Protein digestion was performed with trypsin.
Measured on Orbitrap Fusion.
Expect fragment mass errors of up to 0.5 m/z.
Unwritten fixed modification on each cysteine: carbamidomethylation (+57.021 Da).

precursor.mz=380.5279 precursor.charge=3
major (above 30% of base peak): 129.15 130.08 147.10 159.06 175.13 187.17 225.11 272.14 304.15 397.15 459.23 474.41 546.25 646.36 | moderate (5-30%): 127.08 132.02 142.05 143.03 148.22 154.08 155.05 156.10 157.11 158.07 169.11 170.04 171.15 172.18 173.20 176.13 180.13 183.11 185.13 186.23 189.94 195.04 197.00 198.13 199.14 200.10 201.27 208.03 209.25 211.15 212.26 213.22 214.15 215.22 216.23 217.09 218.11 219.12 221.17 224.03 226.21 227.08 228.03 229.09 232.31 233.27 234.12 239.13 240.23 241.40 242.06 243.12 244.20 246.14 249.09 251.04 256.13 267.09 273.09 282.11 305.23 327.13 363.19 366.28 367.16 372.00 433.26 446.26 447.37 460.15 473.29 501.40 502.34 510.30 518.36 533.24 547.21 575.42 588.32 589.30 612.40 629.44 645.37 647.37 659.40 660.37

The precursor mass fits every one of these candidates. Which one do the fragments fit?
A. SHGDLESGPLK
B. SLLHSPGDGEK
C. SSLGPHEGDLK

Option: A; peptide: SHGDLESGPLK. Counting the matched b and y ions gives 12 for A, 3 for B and 3 for C.

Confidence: almost certain
Marked peaks:
y1-H2O	129.15
y1	147.10
b2	225.11
b3	282.11
b4	397.15
y5	501.40
b5	510.30